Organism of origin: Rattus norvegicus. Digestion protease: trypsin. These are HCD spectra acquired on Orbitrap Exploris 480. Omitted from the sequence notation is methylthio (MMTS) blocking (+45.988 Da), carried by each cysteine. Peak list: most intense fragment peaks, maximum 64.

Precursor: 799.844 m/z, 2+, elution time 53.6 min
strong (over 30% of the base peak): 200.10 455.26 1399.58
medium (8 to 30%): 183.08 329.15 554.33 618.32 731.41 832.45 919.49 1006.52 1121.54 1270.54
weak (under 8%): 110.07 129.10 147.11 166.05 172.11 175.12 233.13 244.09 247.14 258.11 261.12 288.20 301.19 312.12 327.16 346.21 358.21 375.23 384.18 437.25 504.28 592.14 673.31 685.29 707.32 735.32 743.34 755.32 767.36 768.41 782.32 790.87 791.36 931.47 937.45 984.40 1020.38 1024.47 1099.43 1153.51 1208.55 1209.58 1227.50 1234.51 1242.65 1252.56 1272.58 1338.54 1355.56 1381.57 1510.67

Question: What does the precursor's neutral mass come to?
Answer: Multiplying (m/z − 1.00728) by 2 gives a neutral mass of 1597.673 Da.

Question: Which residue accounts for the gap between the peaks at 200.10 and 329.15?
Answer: Here the gap is 129.05, a match for glutamate (E) with its residue mass of 129.04.

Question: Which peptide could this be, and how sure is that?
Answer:
1) AQECDSSTLNESIR (99%)

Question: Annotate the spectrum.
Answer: y1 175.12; y2 288.20; y3 375.23; y4 504.28; y5 618.32; y6 731.41; y7 832.45; y8 919.49; y9 1006.52; y10 1121.54; y11 1270.54; y12 1399.58; b2 200.10; b3 329.15; y3-NH3 358.21; y12-H2O 1381.57; y13-H2O²⁺ 755.32; b2-NH3 183.08; b3-NH3 312.12; a2 172.11; internal NE 244.09; internal QE 258.11

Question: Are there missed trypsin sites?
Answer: No missed sites.

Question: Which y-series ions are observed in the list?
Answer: y1, y2, y3, y4, y5, y6, y7, y8, y9, y10, y11 and y12.

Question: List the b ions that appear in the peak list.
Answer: b2 and b3.